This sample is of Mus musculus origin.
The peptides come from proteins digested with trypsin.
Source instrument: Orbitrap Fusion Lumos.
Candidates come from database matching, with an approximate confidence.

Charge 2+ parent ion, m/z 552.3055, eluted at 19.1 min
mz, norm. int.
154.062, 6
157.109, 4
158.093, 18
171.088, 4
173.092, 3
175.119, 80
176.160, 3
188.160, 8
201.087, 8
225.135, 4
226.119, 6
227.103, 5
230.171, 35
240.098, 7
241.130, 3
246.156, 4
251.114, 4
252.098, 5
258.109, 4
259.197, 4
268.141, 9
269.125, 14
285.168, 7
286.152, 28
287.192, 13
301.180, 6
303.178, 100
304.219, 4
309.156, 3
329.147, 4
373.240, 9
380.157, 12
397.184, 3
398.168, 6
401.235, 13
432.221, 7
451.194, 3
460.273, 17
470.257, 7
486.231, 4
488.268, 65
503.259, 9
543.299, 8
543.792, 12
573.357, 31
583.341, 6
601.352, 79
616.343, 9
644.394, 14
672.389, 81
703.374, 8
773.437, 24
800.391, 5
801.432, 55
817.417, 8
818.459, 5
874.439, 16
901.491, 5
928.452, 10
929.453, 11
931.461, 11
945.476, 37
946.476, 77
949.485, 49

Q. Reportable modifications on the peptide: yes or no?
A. Yes. Modification list: a TMT 6/10/11-plex tag on the N-terminus.

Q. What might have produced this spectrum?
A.
- [TMT6plex]-GNSLAEQR	99%

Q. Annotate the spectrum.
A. 175.119 is y1; 303.178 is y2; 432.221 is y3; 503.259 is y4; 616.343 is y5; 703.374 is y6; 817.417 is y7; 287.192 is b1; 401.235 is b2; 488.268 is b3; 601.352 is b4; 672.389 is b5; 801.432 is b6; 157.109 is y1-H2O; 158.093 is y1-NH3; 285.168 is y2-H2O; 286.152 is y2-NH3; 486.231 is y4-NH3; 800.391 is y7-NH3; 470.257 is b3-H2O; 583.341 is b4-H2O; 259.197 is a1; 373.240 is a2; 460.273 is a3; 573.357 is a4; 644.394 is a5; 773.437 is a6; 543.299 is precursor-H2O++; 543.792 is precursor-NH3++; 173.092 is int AE-CO; 201.087 is int AE; 240.098 is int EQ-H2O; 258.109 is int EQ; 329.147 is int AEQ; 230.171 is cleaved tag

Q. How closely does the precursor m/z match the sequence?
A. Calc. m/z 552.3040, error +2.8 ppm.

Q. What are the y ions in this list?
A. y1, y2, y3, y4, y5, y6 and y7.